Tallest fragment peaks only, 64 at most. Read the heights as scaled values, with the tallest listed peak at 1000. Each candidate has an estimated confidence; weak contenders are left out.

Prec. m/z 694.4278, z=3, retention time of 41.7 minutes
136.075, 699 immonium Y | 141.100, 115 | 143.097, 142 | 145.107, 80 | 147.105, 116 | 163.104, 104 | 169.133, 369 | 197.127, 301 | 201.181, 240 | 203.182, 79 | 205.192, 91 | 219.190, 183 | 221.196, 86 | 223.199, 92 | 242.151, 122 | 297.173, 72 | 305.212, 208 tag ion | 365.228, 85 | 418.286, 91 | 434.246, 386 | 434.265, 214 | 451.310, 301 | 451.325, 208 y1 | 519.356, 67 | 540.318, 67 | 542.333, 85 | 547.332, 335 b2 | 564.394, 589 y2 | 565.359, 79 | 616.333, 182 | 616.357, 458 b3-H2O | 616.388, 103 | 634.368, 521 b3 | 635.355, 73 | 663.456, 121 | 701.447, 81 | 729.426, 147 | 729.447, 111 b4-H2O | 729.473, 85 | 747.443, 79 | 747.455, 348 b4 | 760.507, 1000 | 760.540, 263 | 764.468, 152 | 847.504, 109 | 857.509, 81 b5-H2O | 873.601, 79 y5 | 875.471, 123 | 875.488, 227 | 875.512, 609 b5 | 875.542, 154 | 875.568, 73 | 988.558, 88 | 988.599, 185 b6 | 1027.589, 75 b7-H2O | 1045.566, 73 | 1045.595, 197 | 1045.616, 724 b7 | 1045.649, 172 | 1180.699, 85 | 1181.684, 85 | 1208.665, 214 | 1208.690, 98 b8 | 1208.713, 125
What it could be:
#1 [iTRAQ8plex]-ELSLQLGYIPVLK[iTRAQ8plex] - secure
Elemental formula: C84[13C]14H165N21[15N]2O25 | Monoisotopic mass: 2080.2757 Da | Error: -6.8 ppm | Share of listed intensity explained: 41% | Bond coverage: 9 of 12 | Protein match: Maltodextrin-binding protein (TEU_03495, A0A097QSP8) | Protein positions: 356-368 | Order not fixed by the main ion series: E1-L2, I9-V11

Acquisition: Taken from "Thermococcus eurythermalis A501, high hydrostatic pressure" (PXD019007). The analysed material came from Thermococcus eurythermalis. Quantitative proteomics of the hyperthermophilic, piezophilic archaeon Thermococcus eurythermalis A501 under extreme stresses, here high hydrostatic pressure. Cells grown at 40 MPa (at 85°C and 95°C) were compared with the optimal condition (85°C, pH 7, 2.3% NaCl, 10 MPa), using quadruplicate cultures and 8-plex iTRAQ labelling. The sample: strain: A501; material: cells; medium: Thermococcales rich medium; genome: CP008887-CP008888. Digestion: trypsin. Acquisition instrument: TripleTOF 5600.